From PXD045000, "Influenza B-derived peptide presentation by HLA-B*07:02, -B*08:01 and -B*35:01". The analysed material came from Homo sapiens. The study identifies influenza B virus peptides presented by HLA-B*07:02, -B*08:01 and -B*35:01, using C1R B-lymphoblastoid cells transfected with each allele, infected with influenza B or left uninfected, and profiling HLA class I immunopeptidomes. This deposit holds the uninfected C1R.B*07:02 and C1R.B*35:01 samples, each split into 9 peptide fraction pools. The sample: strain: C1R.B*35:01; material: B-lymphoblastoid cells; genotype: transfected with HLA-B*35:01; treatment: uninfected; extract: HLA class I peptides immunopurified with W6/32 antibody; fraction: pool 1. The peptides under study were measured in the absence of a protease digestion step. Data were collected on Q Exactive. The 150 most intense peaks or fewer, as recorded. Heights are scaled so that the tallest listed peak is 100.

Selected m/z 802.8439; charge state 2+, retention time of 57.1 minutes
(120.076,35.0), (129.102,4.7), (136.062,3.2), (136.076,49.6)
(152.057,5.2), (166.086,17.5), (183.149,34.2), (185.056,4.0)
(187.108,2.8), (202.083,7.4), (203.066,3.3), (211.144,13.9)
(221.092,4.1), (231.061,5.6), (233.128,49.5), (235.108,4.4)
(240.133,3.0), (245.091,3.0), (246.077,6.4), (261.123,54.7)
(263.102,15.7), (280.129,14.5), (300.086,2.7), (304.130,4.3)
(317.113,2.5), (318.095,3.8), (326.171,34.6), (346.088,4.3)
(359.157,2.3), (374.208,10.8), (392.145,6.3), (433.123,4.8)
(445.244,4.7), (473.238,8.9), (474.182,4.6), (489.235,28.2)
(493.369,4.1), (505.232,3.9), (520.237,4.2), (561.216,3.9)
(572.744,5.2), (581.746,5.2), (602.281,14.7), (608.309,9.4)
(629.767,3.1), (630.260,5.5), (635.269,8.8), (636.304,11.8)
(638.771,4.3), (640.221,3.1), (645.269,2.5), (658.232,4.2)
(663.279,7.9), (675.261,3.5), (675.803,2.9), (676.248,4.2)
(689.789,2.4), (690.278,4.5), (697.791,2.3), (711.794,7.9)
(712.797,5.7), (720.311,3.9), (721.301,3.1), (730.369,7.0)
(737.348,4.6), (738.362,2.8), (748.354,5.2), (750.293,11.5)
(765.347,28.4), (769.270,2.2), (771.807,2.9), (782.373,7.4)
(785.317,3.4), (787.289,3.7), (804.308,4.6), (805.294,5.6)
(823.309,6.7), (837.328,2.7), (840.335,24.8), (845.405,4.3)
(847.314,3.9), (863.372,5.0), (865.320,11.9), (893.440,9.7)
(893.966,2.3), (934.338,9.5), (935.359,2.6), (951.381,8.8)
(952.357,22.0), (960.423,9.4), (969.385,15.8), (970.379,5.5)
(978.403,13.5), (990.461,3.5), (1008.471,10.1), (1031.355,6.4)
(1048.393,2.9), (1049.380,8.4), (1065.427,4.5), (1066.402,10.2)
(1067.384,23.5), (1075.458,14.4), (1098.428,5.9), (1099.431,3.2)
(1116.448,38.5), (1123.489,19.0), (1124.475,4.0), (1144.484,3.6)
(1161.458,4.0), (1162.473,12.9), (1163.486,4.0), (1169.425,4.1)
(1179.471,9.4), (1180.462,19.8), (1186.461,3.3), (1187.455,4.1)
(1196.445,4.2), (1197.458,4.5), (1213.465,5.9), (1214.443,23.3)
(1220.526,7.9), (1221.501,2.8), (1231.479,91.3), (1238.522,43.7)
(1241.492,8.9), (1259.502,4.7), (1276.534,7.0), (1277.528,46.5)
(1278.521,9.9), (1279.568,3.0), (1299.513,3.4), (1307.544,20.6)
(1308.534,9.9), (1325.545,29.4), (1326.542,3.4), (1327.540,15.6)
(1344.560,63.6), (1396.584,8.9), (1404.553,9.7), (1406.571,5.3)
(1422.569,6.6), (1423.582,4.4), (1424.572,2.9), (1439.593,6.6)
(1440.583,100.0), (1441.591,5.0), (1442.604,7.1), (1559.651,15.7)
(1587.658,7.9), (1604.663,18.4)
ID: YPIDFEKDDDSNF
Estimated probability: 0.98
Modifications: none; Calculated mass: 1603.6678 Da; Bond coverage: 12 of 12; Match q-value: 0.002; Organism: Homo sapiens; Residues the ladder does not order: none
Peak assignments:
136.076: imm(Y)
166.086: y1
183.149: int(PI-CO)
185.056: int(DS-H2O)
202.083: int(SN)
203.066: int(DS)
211.144: int(PI)
231.061: int(DD)
233.128: a2
261.123: b2
263.102: y2-NH3
280.129: y2
318.095: int(DDS)
326.171: int(PID)
346.088: int(DDD)
359.157: int(KDD)
374.208: b3
392.145: int(DFE)
433.123: int(DDDS)
473.238: int(PIDF)
474.182: int(KDDD)
489.235: b4
505.232: int(IDFE)
520.237: int(DFEK)
602.281: int(PIDFE)
608.309: a5
636.304: b5
663.279: b11 2+
711.794: b12-NH3 2+
721.301: y12 2+
737.348: a6
765.347: b6
823.309: y7-NH3
840.335: y7
893.440: b7
952.357: y8-NH3
969.385: y8
990.461: b8-H2O
1008.471: b8
1098.428: y9-H2O
1099.431: y9-H2O isotope
1116.448: y9
1123.489: b9
1213.465: y10-H2O
1214.443: y10-NH3
1221.501: b10-NH3
1231.479: y10
1238.522: b10
1307.544: b11-H2O
1325.545: b11
1326.542: b11 isotope
1327.540: y11-NH3
1344.560: y11
1422.569: b12-NH3
1423.582: b12-NH3 isotope
1439.593: b12